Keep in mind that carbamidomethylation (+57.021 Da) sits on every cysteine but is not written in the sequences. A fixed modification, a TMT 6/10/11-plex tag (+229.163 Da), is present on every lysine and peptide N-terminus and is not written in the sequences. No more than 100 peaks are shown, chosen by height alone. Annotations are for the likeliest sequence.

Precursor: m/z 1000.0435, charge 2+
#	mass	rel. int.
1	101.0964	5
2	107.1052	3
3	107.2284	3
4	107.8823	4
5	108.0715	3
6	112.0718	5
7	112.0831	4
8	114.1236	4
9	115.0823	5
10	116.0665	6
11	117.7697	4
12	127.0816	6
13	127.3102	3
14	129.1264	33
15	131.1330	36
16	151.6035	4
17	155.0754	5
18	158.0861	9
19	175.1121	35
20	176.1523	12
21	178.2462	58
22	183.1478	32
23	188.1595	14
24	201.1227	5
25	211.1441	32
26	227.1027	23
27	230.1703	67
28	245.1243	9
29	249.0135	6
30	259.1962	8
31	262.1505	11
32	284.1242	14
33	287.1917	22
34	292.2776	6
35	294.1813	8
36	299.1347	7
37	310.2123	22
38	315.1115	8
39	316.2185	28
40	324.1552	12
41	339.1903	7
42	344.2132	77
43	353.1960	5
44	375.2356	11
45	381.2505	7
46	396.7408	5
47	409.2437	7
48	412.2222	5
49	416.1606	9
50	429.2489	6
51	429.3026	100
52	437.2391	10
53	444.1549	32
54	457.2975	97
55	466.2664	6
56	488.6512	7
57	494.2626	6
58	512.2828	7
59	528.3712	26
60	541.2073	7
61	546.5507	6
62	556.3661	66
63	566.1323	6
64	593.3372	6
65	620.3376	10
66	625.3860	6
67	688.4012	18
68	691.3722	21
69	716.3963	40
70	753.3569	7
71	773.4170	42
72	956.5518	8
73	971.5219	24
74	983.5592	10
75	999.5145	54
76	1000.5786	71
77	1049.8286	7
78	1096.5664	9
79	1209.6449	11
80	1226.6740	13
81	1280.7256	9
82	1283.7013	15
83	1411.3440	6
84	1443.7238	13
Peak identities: y2 +SR = 262.1505, y3 +L = 375.2356, y6 +GST = 620.3376, y7 +A = 691.3722, y12 = 1226.6740, y13 +G = 1283.7013, y14 +C = 1443.7238, b1 +G = 287.1917, b2 +G = 344.2132, b3 +L = 457.2975, b4 +V = 556.3661, b5 +C = 716.3963, b6 +G = 773.4170, b9 +PEP = 1096.5664, b10 +L = 1209.6449, y2-17 = 245.1243, y10-17 = 983.5592, a1 = 259.1962, a2 = 316.2185, a3 = 429.3026, a4 = 528.3712, a5 = 688.4012, internal-PL-28 = 183.1478, internal-LS = 201.1227, internal-PL = 211.1441, internal-PE = 227.1027, internal-GPE = 284.1242, internal-PLV = 310.2123, internal-CGP = 315.1115, internal-PEP = 324.1552, internal-PLVA = 381.2505, internal-PEPL = 437.2391, internal-CGPE = 444.1549, intact tag = 230.1703, reporter ion = 129.1264, reporter ion = 131.1330
Interpretation: GGLVCGPEPLVAGSTLSR - firm, 99%
Modified residues: only the fixed ones | Molecular formula: C83[13C]4H148N23[15N]O27S | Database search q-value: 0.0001 | Source protein: Keratin, type II cuticular Hb4 (KRT84, Q9NSB2) | Location: 492-509 | Protein's organism: Homo sapiens | Observed mass: 1998.072 Da | Order not shown by the fragments: P7-P9, G13-T15, S17-R18

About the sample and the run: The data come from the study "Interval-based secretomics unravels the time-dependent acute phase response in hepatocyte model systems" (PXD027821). The sample under study is from Homo sapiens. Conditions of this sample: material: secretome (cell culture supernatant). Enzyme used for proteolysis: trypsin. Which instrument? Q Exactive.